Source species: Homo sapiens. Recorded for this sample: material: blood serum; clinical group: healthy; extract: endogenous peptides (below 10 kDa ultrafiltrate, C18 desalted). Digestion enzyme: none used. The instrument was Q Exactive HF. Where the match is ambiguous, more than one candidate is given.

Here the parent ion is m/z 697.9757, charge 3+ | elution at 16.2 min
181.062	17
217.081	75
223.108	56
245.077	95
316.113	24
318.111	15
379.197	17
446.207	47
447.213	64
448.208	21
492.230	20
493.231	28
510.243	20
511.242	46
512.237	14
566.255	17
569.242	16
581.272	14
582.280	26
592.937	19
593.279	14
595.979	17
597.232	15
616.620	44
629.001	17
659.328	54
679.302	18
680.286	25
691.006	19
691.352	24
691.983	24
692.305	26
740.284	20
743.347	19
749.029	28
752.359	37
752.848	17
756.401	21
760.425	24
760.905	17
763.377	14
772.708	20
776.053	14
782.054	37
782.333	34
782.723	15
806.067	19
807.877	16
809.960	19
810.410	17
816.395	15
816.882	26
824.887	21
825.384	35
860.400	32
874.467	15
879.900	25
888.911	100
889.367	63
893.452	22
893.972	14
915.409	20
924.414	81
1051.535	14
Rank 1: DEAGSEADHEGTHSTKRGHA
Estimated confidence: very likely
Lower-ranked matches: none
Formula: C82H126N30O35; Matched intensity: 43%; Source protein: Fibrinogen alpha chain (FGA, P02671); Position in protein: 605-624; Neutral mass: 2090.905 Da; Residues whose order the peaks leave open: D1-E2, A7-D8, H9-E10, G11-H13, S14-A20
Peak labels: 217.081 (a2) | 245.077 (b2) | 316.113 (b3) | 582.280 (y11-NH3^2+) | 592.937 (y17^3+) | 616.620 (y18^3+) | 659.328 (y12^2+) | 691.983 (precursor-H2O^3+) | 692.305 (precursor-NH3^3+) | 743.347 (y14-H2O^2+) | 752.359 (y14^2+) | 756.401 (y7) | 807.877 (y15-H2O^2+) | 816.882 (y15^2+) | 860.400 (y16^2+) | 879.900 (y17-H2O^2+) | 888.911 (y17^2+) | 915.409 (y18-H2O^2+) | 924.414 (y18^2+) | 1051.535 (y10)